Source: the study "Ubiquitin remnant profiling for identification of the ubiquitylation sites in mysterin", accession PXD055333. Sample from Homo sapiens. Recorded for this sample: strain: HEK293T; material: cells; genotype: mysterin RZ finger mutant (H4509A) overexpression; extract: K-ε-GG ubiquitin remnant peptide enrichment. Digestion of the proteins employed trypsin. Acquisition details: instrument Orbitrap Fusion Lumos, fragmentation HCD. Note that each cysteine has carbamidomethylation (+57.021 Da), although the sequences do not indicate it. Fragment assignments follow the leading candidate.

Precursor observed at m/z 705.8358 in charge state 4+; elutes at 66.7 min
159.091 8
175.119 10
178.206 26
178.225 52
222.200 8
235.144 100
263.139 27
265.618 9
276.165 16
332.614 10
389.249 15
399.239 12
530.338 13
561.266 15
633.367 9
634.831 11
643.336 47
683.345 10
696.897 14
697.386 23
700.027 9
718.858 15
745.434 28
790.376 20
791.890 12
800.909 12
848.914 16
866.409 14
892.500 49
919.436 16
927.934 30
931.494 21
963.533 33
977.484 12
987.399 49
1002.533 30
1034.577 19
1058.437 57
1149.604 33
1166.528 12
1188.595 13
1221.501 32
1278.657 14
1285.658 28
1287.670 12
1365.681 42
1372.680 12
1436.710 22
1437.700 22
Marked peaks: 175.12 -> y1 +R, 530.34 -> y3 +LK(gg), 931.49 -> y7, 1002.53 -> y8 +A, 1188.60 -> y9 +W, 1285.66 -> y10 +P, 643.34 -> y10 2+, 1372.68 -> y11 +S, 399.24 -> b3 +RLE, 987.40 -> b8, 1058.44 -> b9 +A, 1221.50 -> b10 +Y, 791.89 -> y13-NH3 2+, 159.09 -> imm W
Plausible peptides:
- RLEENDDDAYLNSPWADNTALK(gg)R (confidence 0.99)
Modifications: a diglycine remnant of ubiquitin on K22 | Formula: C119H182N36O44 | Theoretical neutral mass: 2819.3111 Da | Explained intensity: 31% | Bond coverage: 11 of 22 | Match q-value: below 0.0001 | From protein: Cilia- and flagella-associated protein 298 (CFAP298, P57076) | Neutral mass: 2819.314 Da